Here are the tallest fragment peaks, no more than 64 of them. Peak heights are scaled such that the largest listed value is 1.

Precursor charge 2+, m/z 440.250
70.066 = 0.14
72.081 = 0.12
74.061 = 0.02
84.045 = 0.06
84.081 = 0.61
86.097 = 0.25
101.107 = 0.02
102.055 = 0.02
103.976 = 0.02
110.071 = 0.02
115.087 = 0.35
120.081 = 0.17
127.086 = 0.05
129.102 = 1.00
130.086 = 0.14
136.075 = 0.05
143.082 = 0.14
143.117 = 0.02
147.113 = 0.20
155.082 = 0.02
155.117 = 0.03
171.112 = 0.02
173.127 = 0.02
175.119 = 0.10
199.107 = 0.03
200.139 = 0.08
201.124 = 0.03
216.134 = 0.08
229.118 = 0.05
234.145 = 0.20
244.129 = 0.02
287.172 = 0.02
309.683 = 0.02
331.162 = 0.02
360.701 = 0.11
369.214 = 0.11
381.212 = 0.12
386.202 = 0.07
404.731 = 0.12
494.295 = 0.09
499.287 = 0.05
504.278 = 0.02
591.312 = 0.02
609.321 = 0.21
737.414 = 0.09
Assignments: [(147.113, "y1"), (234.145, "y2"), (381.212, "y3"), (494.295, "y4"), (609.321, "y5"), (737.414, "y6"), (369.214, "y6^2+"), (404.731, "y7^2+"), (143.082, "b2"), (386.202, "b4"), (499.287, "b5"), (129.102, "y1-H2O"), (130.086, "y1-NH3"), (216.134, "y2-H2O"), (591.312, "y5-H2O"), (360.701, "y6-NH3^2+"), (115.087, "a2"), (200.139, "internal AK"), (201.124, "internal DL-CO"), (229.118, "internal DL"), (244.129, "internal KD"), (504.278, "internal KDLF"), (84.081, "imm K-NH3"), (86.097, "imm L/I"), (101.107, "imm K"), (120.081, "imm F")]
Match: AAKDLFSK
Estimated confidence: very strong
Alternatives: none found
Modified residues: none; Elemental formula: C40H66N10O12; Theoretical neutral mass: 878.4862 Da; Bond coverage: 7 of 7; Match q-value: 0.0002; Precursor neutral mass: 878.485 Da

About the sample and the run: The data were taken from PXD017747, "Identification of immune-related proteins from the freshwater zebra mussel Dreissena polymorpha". The sample was taken from Dreissena polymorpha. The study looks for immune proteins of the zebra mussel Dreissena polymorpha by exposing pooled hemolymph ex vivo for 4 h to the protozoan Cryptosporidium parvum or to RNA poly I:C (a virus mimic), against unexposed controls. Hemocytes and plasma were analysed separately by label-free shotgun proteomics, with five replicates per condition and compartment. Proteolysis: trypsin. These spectra were measured on Q Exactive HF.